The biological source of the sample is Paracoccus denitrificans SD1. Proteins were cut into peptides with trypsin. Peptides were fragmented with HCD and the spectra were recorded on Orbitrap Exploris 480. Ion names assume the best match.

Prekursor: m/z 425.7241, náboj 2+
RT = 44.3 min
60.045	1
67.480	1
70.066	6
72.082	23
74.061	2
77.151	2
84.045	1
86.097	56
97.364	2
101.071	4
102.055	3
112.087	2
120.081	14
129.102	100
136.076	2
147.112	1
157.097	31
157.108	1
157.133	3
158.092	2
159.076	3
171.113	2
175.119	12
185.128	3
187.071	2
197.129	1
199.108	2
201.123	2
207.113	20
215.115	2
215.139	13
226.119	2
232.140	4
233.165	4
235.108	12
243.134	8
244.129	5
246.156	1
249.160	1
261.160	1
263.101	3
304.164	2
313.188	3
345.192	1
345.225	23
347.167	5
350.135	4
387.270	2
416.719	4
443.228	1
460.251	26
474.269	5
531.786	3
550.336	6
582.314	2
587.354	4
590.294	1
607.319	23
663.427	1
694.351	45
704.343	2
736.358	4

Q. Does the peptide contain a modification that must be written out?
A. No modifications to list.

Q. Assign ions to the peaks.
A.
mz,ion
175.119,y1
232.140,y2
345.225,y3
460.251,y4
607.319,y5
304.164,y5(2+)
694.351,y6
157.097,b2
244.129,b3
157.108,y1-H2O
158.092,y1-NH3
215.115,y2-NH3
443.228,y4-NH3
590.294,y5-NH3
226.119,b3-H2O
129.102,a2
416.719,precursor-H2O(2+)
171.113,int. LG
207.113,int. SF-CO
235.108,int. SF
263.101,int. FD
350.135,int. SFD
60.045,Imm-S
72.082,Imm-V
86.097,Imm-L/I
112.087,Imm-R-NH3
120.081,Imm-F

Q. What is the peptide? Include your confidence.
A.
  GVSFDLGR 99%

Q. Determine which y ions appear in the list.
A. y1, y2, y3, y4, y5 and y6.